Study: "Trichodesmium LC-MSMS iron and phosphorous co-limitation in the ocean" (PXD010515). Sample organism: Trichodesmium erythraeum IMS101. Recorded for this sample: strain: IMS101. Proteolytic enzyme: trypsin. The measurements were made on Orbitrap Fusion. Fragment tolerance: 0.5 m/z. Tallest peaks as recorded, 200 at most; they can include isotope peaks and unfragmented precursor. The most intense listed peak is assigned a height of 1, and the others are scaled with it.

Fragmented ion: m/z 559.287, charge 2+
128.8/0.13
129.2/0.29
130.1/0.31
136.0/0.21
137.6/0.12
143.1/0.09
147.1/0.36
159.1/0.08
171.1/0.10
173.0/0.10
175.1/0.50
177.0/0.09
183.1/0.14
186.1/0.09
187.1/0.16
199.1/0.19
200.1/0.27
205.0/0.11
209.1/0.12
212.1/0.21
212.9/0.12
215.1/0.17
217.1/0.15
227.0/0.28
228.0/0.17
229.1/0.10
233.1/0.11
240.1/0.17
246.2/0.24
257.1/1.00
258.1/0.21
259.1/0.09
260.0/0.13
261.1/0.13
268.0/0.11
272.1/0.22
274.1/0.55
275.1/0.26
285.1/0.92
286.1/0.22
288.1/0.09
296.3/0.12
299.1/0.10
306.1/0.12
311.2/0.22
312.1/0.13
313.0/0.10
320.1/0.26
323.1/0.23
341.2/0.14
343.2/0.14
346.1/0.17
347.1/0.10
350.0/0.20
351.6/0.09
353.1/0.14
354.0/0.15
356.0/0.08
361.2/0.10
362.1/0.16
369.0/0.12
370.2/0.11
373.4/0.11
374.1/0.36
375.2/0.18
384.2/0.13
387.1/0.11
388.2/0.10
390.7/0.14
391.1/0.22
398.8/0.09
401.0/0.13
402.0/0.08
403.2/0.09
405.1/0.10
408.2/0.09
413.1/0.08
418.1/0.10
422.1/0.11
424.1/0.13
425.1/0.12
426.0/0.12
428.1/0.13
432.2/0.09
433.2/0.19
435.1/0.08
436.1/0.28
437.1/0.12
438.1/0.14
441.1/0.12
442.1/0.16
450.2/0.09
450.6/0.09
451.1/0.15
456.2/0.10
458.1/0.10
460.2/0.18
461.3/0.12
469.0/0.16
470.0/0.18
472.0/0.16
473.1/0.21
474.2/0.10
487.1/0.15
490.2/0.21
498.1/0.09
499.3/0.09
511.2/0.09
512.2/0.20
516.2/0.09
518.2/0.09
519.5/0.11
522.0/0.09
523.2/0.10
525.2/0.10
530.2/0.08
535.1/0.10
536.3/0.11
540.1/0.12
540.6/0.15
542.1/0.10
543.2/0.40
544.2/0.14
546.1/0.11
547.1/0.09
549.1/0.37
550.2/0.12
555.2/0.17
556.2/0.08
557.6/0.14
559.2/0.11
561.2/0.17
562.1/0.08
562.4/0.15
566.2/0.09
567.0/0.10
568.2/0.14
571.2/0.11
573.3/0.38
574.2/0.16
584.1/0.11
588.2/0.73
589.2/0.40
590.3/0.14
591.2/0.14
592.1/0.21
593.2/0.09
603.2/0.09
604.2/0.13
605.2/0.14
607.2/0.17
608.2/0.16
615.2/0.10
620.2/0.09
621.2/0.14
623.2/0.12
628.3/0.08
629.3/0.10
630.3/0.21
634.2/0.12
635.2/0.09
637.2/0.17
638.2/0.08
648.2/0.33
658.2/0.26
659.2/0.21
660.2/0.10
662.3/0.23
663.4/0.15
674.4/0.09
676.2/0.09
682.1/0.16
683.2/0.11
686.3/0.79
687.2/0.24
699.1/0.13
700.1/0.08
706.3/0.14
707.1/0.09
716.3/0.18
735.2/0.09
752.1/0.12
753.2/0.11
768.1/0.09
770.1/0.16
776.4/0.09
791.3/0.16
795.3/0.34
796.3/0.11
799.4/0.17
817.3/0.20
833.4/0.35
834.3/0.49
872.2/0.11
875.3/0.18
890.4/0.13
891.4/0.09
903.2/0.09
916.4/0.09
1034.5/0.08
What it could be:
* HFPEFVDVK - 90%
Modified residues: none
Formula: C54H76N12O14
Calculated mass: 1116.5604 Da
Intensity explained: 11%
Cleavages seen: 6 of 8
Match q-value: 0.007
Organism: Trichodesmium erythraeum
Order taken from the database: H1-F2, P3-E4
Annotated peaks: 147.1 y(1), 246.2 y(2), 361.2 y(3), 460.2 y(4), 607.2 y(5), 833.4 y(7), 285.1 b(2), 511.2 b(4), 658.2 b(5), 257.1 a(2)